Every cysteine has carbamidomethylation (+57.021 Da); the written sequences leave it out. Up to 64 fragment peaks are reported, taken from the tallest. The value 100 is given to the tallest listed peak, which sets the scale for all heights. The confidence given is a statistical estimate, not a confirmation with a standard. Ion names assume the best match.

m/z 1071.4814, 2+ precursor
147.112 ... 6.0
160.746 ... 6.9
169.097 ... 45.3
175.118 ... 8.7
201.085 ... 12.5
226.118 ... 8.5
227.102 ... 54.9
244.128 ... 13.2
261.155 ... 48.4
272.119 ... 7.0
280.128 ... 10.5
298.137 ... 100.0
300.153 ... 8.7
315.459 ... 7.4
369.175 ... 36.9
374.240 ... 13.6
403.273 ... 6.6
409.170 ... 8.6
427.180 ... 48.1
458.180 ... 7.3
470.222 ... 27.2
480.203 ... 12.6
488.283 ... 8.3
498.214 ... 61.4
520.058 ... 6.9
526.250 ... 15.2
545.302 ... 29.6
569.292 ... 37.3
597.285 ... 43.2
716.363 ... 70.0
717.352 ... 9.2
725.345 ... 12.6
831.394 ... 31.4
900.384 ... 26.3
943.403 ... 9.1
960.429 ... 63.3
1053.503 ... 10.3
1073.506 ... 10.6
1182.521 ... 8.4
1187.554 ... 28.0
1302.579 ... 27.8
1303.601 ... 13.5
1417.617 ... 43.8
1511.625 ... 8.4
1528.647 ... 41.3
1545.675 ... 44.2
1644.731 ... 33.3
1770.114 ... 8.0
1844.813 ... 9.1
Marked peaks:
y1: 147.112
y2: 261.155
y3: 374.240
y4: 488.283
y5: 545.302
y7: 716.363
y8: 831.394
y9: 960.429
y10: 1073.506
y11: 1187.554
y12: 1302.579
y13: 1417.617
y14: 1545.675
y15: 1644.731
y17: 1844.813
b2: 169.097
b3: 298.137
b4: 369.175
b5: 498.214
b6: 597.285
b7: 725.345
b11: 1182.521
y2-NH3: 244.128
y9-NH3: 943.403
y14-NH3: 1528.647
b3-H2O: 280.128
b5-H2O: 480.203
a5: 470.222
a6: 569.292
int. EA: 201.085
int. PE: 227.102
int. AEV: 300.153
int. PEAE: 427.180
int. PEAEV: 526.250
Candidate: APEAEVQDDNIEDGNGNLNK (prob. 99%)
Mods: none
Calculated mass: 2140.9509 Da
Error: -1.2 ppm
Bonds covered: 17 of 19
Taxon: Phaeodactylum tricornutum
Observed mass: 2140.948 Da

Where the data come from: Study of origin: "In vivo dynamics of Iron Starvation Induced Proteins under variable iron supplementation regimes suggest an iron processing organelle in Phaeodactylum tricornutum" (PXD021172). The sample originates from Phaeodactylum tricornutum. The sample: material: cells. The enzyme used for digestion was trypsin. Instrument: Q Exactive Plus.